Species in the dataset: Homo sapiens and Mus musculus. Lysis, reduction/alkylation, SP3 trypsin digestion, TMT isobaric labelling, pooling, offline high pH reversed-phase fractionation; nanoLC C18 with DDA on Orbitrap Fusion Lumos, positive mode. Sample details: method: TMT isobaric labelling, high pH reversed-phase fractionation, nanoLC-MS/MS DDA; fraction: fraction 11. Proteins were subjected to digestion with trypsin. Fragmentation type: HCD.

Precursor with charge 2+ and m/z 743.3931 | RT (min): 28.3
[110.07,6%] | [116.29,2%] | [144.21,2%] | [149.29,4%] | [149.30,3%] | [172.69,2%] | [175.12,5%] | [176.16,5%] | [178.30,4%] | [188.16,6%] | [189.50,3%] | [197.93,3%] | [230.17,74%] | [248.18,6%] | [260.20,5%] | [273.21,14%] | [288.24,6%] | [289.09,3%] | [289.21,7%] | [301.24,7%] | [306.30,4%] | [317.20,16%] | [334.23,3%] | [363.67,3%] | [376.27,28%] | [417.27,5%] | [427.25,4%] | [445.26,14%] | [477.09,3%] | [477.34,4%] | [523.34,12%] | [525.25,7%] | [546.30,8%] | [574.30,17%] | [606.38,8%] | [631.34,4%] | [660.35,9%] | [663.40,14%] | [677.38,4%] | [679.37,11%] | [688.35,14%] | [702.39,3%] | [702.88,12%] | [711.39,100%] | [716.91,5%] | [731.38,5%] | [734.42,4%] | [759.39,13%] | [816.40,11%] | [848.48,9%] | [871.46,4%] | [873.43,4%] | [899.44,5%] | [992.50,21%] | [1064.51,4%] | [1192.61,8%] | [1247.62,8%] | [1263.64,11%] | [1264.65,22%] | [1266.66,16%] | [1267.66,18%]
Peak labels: 376.27 y(1) +K[+229.1629], 523.34 y(2) +F, 317.20 b(1) +[+229.1629]-S, 445.26 b(2) +Q, 574.30 b(3) +E, 688.35 b(4) +N, 759.39 b(5) +A, 816.40 b(6) +G, 606.38 y(3)-64, 663.40 y(4)-64, 848.48 y(6)-64, 427.25 b(2)-18, 899.44 b(7)-64, 289.21 a(1), 417.27 a(2), 546.30 a(3), 660.35 a(4), 731.38 a(5), 711.39 prec-64^2, 230.17 whole tag
Peptide: [+229.1629]-SQENAGM[+15.9949]FK[+229.1629]
ID confidence: high, 99%
Mods: a TMT 6/10/11-plex tag on the N-terminus, oxidation on M7 and a TMT 6/10/11-plex tag on K9
Molecular formula: C58[13C]8H106N14[15N]2O20S
Precursor error: +1.2 ppm
Share of listed intensity explained: 58%
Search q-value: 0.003
Source protein: Protein O-mannosyl-transferase TMTC4 (Tmtc4, Q8BG19)
Protein's organism: Mus musculus
Observed mass: 1484.772 Da
Residues whose order the peaks leave open: none